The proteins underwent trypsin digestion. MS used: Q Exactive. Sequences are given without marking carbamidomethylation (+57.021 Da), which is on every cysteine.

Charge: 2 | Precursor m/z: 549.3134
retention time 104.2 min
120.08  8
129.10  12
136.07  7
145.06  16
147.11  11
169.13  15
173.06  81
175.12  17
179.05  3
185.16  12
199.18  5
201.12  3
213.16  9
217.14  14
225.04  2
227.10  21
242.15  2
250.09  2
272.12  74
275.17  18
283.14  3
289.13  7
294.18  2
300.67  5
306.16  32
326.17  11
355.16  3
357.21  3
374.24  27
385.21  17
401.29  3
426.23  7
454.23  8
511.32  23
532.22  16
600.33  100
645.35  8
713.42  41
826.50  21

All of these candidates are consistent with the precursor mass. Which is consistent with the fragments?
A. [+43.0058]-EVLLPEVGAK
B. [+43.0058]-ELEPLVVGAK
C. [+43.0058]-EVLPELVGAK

Candidate A. Tally of matched b and y ions: 11 for A, 4 for B and 9 for C.

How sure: good, 90%
Ion assignments: 600.33 is y6 | 173.06 is b1 | 272.12 is b2 | 713.42 is y7 | 374.24 is y4 | 826.50 is y8 | 227.10 is int PE | 275.17 is y3 | 385.21 is b3 | 145.06 is a1 | 129.10 is y1-18 | 185.16 is int VL-28 | 147.11 is y1 | 326.17 is int PEV | 213.16 is int VL | 454.23 is int PEVGA | 300.67 is y6^2 | 201.12 is y2-17 | 357.21 is y7^2